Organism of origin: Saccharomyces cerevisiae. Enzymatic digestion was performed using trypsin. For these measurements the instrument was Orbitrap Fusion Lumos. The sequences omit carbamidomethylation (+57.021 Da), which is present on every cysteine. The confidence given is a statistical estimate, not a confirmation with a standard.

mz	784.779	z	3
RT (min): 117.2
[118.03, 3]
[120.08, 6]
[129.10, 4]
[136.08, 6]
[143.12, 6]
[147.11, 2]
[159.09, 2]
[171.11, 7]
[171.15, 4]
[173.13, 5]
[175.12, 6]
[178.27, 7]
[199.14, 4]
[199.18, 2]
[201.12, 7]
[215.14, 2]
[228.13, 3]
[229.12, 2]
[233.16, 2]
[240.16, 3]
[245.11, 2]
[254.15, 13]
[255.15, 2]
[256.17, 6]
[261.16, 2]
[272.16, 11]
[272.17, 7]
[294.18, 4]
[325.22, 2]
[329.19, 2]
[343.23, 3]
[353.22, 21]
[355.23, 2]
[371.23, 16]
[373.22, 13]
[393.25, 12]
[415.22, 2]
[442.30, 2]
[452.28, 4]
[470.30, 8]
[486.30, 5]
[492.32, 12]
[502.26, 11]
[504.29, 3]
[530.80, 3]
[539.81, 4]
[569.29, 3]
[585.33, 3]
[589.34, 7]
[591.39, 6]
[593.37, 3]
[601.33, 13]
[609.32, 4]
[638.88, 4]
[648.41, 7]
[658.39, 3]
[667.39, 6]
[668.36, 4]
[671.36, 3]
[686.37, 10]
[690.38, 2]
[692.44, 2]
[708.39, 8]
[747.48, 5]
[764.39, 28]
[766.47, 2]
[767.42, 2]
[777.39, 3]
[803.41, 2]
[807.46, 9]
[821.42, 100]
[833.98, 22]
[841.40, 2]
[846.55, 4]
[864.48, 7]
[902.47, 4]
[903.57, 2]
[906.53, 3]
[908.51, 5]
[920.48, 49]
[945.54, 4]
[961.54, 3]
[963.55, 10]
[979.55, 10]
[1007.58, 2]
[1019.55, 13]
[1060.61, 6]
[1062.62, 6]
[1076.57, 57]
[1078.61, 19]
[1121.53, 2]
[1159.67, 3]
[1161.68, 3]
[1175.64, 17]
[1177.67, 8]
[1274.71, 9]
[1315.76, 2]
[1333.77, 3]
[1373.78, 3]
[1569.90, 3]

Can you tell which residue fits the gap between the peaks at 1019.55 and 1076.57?
Spacing 57.02 -> glycine (G), residue mass 57.02.

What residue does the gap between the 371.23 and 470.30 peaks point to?
The spacing of 99.07 matches valine (V), whose residue mass is 99.07.

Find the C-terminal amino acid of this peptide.
That is arginine (R).

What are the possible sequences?
- AVTVVDTPPVVVVGVVGYVETPR (prob. 99%)

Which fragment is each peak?
y_1 at 175.12, y_2 at 272.17, y_3 at 373.22, y_4 at 502.26, y_5 at 601.33, y_6 at 764.39, y_7 at 821.42, y_8 at 920.48, y_9 at 1019.55, y_10 at 1076.57, y_11 at 1175.64, y_12 at 1274.71, y_13 at 1373.78, y_15 at 1569.90, y_16++ at 833.98, b_2 at 171.11, b_3 at 272.16, b_4 at 371.23, b_5 at 470.30, b_6 at 585.33, b_7 at 686.37, b_10 at 979.55, b_11 at 1078.61, b_12 at 1177.67, b_14 at 1333.77, y_2-NH3 at 255.15, y_7-H2O at 803.41, y_8-H2O at 902.47, b_3-H2O at 254.15, b_4-H2O at 353.22, b_5-H2O at 452.28, b_7-H2O at 668.36, b_10-H2O at 961.54, b_11-H2O at 1060.61, b_12-H2O at 1159.67, b_14-H2O at 1315.76, a_2 at 143.12, a_4 at 343.23, a_5 at 442.30, int VV-CO at 171.15, int VT-CO at 173.13, int VV at 199.14, int VT at 201.12, int VE at 229.12, int VVG at 256.17, int PPV at 294.18, int VVVG at 355.23, int PPVV at 393.25, int TVVD at 415.22, int PPVVV at 492.32, int PPVVVV at 591.39, imm. Y at 136.08

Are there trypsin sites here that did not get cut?
No, none.

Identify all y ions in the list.
y1, y2, y3, y4, y5, y6, y7, y8, y9, y10, y11, y12, y13, y15 and y16.